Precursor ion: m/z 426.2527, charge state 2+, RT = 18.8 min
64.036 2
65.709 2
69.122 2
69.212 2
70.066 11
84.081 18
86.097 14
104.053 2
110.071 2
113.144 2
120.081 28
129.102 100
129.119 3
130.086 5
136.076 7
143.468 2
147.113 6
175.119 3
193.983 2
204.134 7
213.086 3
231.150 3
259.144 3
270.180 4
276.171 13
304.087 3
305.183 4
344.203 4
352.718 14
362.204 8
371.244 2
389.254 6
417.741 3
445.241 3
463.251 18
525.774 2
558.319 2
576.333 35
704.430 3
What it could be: {"FKLTGTGK": "99%"}
PTMs: none
Molecular formula: C39H66N10O11
Precursor error: -0.5 ppm
Neutral mass: 850.491 Da
Residues the ladder does not order: none
Assignments:
- 129.10: y1-H2O
- 576.33: y6
- 120.08: Imm-F
- 84.08: Imm-K-NH3
- 463.25: y5
- 86.10: Imm-L/I
- 352.72: y7++
- 276.17: b2
- 362.20: y4
- 204.13: y2
- 147.11: y1
- 389.25: b3
- 130.09: y1-NH3
- 305.18: y3
- 344.20: y7-NH3++
- 445.24: y5-H2O
- 704.43: y7
- 259.14: b2-NH3
- 417.74: p-NH3++
- 558.32: y6-H2O
- 371.24: b3-H2O

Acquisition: The material is from Maribacter sp. MAR_2009_72. Sample conditions: strain: MAR_2009_72 (DSM 29384); material: cells; medium: HaHa_100V with 0.3 g/L casamino acids; treatment: galactose; dose: 2 g/L; time: harvest at OD600 0.25. enzyme=trypsin. Instrument and fragmentation method: Q Exactive HF, HCD.